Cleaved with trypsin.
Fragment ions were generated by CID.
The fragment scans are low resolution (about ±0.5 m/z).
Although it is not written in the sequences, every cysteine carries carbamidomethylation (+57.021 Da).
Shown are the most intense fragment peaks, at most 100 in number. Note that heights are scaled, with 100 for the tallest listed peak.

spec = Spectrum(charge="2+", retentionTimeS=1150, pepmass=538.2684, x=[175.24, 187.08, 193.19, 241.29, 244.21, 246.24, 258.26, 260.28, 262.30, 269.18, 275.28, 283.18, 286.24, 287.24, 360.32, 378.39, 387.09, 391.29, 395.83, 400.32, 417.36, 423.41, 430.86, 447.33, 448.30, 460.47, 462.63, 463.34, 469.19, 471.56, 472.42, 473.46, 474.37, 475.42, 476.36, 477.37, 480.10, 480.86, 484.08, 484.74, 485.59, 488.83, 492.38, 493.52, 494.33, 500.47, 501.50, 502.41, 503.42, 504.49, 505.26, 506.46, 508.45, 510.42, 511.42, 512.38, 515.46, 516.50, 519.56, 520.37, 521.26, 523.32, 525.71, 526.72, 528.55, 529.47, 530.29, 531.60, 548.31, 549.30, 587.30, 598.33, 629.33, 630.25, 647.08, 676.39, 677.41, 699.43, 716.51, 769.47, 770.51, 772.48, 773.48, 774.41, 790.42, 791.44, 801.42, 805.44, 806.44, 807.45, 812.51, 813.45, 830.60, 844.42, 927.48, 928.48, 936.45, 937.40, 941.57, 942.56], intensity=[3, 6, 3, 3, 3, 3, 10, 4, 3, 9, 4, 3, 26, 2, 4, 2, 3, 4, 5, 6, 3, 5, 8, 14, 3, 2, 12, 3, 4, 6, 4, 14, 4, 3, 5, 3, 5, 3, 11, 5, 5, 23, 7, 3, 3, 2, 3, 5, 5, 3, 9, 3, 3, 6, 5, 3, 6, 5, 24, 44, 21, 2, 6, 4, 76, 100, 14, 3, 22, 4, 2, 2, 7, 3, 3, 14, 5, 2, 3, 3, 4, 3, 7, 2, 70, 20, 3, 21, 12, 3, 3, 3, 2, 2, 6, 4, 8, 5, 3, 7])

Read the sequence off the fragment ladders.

The precursor at m/z 538.2684, charge 2+, has a neutral mass of 1074.522 Da.

y series, C-terminal residue first, counted from water plus a proton (19.018):
y1 175.24: +156.22 = R
y2 246.24: +71.00 = A
y3 360.32: +114.08 = N
y4 447.33: +87.01 = S
y5 548.31: +100.98 = T
y6 676.39: +128.08 = K/Q
y7 790.42: +114.03 = N
From the last y ion to the intact peptide (MH+): 285.11 = tentatively E + R, or V + W, order unknown

We read the b series from the N-terminus, starting from a proton (1.007):
b2 286.24: +285.23 = tentatively E + R, or V + W, order unknown
b3 400.32: +114.08 = N
b5 629.33: +229.01 = tentatively D + N, or K/Q + T, order unknown

Combined: {285.23}N(K/Q)TSNAR. These steps give only the mass of each gap.

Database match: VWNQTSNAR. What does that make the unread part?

- VW: calculated 285.148, observed 285.23
Calculated mass 1074.521 Da; observed 1074.522 Da.

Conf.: 99%
Peak assignments:
529.47: precursor-H2O^2+
790.42: y7
286.24: b2
488.83: y8^2+
548.31: y5
791.44: y7 iso1
447.33: y4
676.39: y6
258.26: a2
269.18: b2-NH3
629.33: b5
400.32: b3
677.41: y6 iso1
549.30: y5 iso1
360.32: y3
246.24: y2
812.51: b7-H2O
175.24: y1
448.30: y4 iso1
630.25: b5 iso1